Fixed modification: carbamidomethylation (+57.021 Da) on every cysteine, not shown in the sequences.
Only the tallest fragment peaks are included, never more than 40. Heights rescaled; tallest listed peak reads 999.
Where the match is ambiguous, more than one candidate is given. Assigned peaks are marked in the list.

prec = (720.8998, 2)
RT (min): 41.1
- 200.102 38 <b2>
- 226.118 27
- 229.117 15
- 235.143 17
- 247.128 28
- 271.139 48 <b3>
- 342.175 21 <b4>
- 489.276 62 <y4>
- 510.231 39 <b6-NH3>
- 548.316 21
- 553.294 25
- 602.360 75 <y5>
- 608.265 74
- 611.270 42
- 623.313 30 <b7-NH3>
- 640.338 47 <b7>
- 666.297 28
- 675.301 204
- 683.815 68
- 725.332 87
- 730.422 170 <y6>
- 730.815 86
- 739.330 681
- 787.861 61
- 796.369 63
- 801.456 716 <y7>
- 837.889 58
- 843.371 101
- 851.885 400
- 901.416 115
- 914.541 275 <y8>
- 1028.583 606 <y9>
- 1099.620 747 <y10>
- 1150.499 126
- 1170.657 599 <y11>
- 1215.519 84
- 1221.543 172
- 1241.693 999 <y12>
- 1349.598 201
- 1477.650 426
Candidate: AQAAANIAQLTVNR
Confidence: firm
PTMs: none
Molecular formula: C60H105N21O20
Calculated monoisotopic mass: 1439.7845 Da
Precursor error: +0.4 ppm
Intensity explained: 58%
Precursor neutral mass: 1439.785 Da
Residues whose order the peaks leave open: A1-Q2, T11-R14

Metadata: Proteolytic enzyme: trypsin. The measurements were made on Q Exactive.